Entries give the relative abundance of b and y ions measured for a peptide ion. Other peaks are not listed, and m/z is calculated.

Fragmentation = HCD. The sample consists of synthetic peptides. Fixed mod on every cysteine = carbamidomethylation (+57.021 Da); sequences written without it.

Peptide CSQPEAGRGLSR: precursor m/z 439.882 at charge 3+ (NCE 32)
175.1190 = 6 = y1
248.0699 = 6 = b2
323.1932 = 3 = y6^2
358.7117 = 16 = y7^2
376.1285 = 4 = b3
423.2330 = 7 = y8^2
432.2565 = 4 = y4
471.7594 = 100 = y9^2
535.7887 = 19 = y10^2
579.3047 = 26 = y11^2

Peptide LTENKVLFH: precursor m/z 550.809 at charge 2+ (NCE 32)
156.0768 = 100 = y1
215.1390 = 16 = b2
303.1452 = 28 = y2
322.2000 = 2 = y5^2
379.2214 = 8 = y6^2
416.2292 = 20 = y3
443.7427 = 8 = y7^2
458.2245 = 3 = b4
494.2665 = 47 = y8^2
515.2977 = 15 = y4
586.3195 = 4 = b5
643.3926 = 10 = y5
685.3879 = 15 = b6
757.4355 = 21 = y6
798.4720 = 9 = b7
886.4781 = 25 = y7
945.5404 = 9 = b8
987.5258 = 12 = y8

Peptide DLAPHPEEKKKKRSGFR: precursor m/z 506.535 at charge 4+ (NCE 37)
175.1190 = 8 = y1
229.1183 = 20 = b2
300.1554 = 1 = b3
439.7696 = 2 = y7^2
466.2408 = 2 = y4
497.2914 = 27 = y12^3
503.8171 = 3 = y8^2
542.9777 = 28 = y13^3
567.8646 = 6 = y9^2
575.3287 = 7 = y14^3
599.0077 = 10 = y15^3
622.3420 = 1 = y5
632.3859 = 9 = y10^2
696.9072 = 8 = y11^2
745.4335 = 100 = y12^2
813.9630 = 10 = y13^2
862.4894 = 1 = y14^2

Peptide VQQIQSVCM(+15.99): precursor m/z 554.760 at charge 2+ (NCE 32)
166.0532 = 70 = y1
228.1343 = 22 = b2
326.0839 = 100 = y2
356.1928 = 34 = b3
425.1523 = 5 = y3
469.2769 = 10 = b4
512.1843 = 8 = y4
597.3355 = 3 = b5
640.2429 = 4 = y5
684.3675 = 3 = b6
943.4666 = 2 = b8

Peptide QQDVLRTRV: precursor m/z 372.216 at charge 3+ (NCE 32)
118.0863 = 5 = y1
266.1717 = 8 = y4^2
274.1874 = 4 = y2
322.7137 = 100 = y5^2
372.2480 = 78 = y6^2
375.2350 = 13 = y3
429.7614 = 57 = y7^2
493.7907 = 15 = y8^2
499.2805 = 5 = b8^2
531.3362 = 4 = y4

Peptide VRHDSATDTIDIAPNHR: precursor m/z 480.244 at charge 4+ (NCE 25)
175.1190 = 3 = y1
254.6350 = 7 = b4^2
256.1768 = 1 = b2
262.1404 = 36 = y4^2
297.6590 = 14 = y5^2
298.1510 = 14 = b5^2
333.6695 = 9 = b6^2
354.2010 = 8 = y6^2
366.1842 = 2 = b10^3
384.1934 = 4 = b7^2
393.2357 = 2 = b3
404.5266 = 4 = b11^3
411.7145 = 7 = y7^2
418.2142 = 2 = y11^3
426.2208 = 4 = y3
441.7068 = 16 = b8^2
465.9003 = 2 = b13^3
468.2565 = 5 = y8^2
492.2307 = 33 = b9^2
508.2627 = 3 = b4
518.7803 = 5 = y9^2
523.2736 = 86 = y4
548.7727 = 5 = b10^2
576.2938 = 7 = y10^2
594.3107 = 20 = y5
606.2862 = 100 = b11^2
626.8177 = 7 = y11^2
662.3362 = 2 = y12^2
662.8282 = 11 = b12^2
666.3318 = 4 = b6
698.3468 = 2 = b13^2
705.8522 = 1 = y13^2
707.3947 = 4 = y6
767.3795 = 1 = b7
822.4217 = 7 = y7
882.4064 = 2 = b8
983.4541 = 1 = b9
1211.5651 = 3 = b11